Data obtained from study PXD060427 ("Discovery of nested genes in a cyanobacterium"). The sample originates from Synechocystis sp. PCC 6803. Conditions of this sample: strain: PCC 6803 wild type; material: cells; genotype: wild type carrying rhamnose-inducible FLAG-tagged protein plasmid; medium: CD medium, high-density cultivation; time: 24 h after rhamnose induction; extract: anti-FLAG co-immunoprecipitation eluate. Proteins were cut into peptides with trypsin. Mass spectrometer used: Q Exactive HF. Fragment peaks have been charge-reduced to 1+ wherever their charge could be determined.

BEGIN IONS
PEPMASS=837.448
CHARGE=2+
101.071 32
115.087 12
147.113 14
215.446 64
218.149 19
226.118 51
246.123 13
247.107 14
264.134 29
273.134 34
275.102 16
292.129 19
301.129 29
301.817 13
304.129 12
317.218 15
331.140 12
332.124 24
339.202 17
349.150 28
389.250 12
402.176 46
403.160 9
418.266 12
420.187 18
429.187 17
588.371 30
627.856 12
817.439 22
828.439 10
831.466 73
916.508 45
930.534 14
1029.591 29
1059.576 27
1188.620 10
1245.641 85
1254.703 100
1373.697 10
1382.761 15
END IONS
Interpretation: QYGAPQIVNDGITVAK
Probability correct: 99%
Lower-ranked matches: none close
Mods: none
Formula: C74H120N20O24
Backbone bonds with an ion: 11 of 15
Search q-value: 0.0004
Source protein: Chaperonin GroEL 2 (groEL2, P22034)
Position in protein: 42-57
Organism: Synechocystis sp.
Ions assigned: a1 101.071, y1 147.113, y2 218.149, PQ internal 226.118, a2 264.134, b2-NH3 275.102, b2 292.129, y3 317.218, b3-H2O 331.140, b3-NH3 332.124, PQI internal 339.202, b3 349.150, b4-H2O 402.176, b4-NH3 403.160, y4 418.266, b4 420.187, y6 588.371, y12++ 627.856, y8 817.439, parent-H2O++ 828.439, y9 916.508, y10 1029.591, y12 1254.703, y14 1382.761